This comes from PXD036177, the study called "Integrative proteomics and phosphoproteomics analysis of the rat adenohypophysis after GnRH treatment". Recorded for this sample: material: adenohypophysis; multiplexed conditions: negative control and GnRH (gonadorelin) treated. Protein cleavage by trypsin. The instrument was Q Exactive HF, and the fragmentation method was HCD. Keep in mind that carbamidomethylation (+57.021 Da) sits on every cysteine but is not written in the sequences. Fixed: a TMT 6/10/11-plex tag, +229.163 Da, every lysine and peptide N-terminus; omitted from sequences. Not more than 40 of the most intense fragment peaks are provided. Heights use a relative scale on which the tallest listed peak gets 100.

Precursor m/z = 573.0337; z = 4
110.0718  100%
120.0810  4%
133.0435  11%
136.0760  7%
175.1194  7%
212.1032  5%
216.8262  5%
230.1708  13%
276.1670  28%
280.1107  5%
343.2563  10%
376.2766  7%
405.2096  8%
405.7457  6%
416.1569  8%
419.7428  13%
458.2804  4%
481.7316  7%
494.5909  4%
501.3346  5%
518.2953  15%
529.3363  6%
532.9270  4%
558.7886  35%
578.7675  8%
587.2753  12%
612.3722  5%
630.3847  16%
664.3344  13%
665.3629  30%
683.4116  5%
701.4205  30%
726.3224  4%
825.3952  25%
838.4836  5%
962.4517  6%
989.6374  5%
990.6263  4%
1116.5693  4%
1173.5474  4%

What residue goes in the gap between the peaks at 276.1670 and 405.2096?
Spacing 129.0426 -> glutamate (E), residue mass 129.0426.

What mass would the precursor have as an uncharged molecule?
Applying (m/z − 1.00728) × 4 yields 2288.106 Da.

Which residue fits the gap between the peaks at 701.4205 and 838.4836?
The gap comes to 137.0631. The residue that fits is histidine (H), residue mass 137.0589.

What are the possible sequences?
* IWTAHYDPNHCFIETR | 99%

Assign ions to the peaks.
175.1194: y1 | 276.1670: y2 | 405.2096: y3 | 518.2953: y4 | 665.3629: y5 | 825.3952: y6 | 962.4517: y7 | 481.7316: y7(2+) | 1173.5474: y9 | 587.2753: y9(2+) | 726.3224: y11(2+) | 343.2563: b1 | 529.3363: b2 | 630.3847: b3 | 701.4205: b4 | 838.4836: b5 | 419.7428: b5(2+) | 1116.5693: b7 | 558.7886: b7(2+) | 664.3344: b9(2+) | 578.7675: y9-17(2+) | 612.3722: b3-18 | 683.4116: b4-18 | 501.3346: a2 | 212.1032: PN internal | 416.1569: HYD internal | 110.0718: immonium H | 120.0810: immonium F | 133.0435: immonium C(cam) | 136.0760: immonium Y | 230.1708: tag ion

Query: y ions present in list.
y1, y2, y3, y4, y5, y6, y7, y9 and y11.